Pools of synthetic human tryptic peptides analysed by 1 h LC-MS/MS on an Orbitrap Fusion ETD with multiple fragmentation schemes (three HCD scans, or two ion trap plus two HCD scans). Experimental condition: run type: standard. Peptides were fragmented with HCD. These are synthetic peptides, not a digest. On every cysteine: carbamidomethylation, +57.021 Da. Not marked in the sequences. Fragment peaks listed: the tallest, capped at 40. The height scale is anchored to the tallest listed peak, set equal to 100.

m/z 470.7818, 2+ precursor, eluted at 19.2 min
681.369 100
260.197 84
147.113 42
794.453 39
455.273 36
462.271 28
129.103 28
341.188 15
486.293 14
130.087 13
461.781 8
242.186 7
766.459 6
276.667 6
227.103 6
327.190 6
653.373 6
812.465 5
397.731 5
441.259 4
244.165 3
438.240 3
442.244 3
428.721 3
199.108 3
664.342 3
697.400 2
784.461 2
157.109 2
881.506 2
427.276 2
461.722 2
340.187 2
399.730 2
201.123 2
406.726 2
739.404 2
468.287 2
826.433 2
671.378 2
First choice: RLGQPELK
Confidence: 0.99
Other contenders: none found
Molecular formula: C41H73N13O12; Precursor mass error: -1.2 ppm; Measured neutral mass: 939.549 Da; Order not fixed by the main ion series: G3-Q4
Fragment assignments:
| m/z | ion |
|---|---|
| 129.103 | y1-H2O+ |
| 130.087 | y1-NH3+ |
| 147.113 | y1+ |
| 199.108 | internal PE-CO |
| 227.103 | internal PE |
| 242.186 | y2-H2O+ |
| 260.197 | y2+ |
| 276.667 | b5++ |
| 340.187 | internal PEL |
| 341.188 | b6++ |
| 397.731 | b7++ |
| 427.276 | a4+ |
| 455.273 | b4+ |
| 461.781 | p-H2O++ |
| 462.271 | p-NH3++ |
| 468.287 | y4-H2O+ |
| 486.293 | y4+ |
| 653.373 | a6+ |
| 664.342 | b6-NH3+ |
| 671.378 | y6+ |
| 681.369 | b6+ |
| 766.459 | a7+ |
| 784.461 | y7+ |
| 794.453 | b7+ |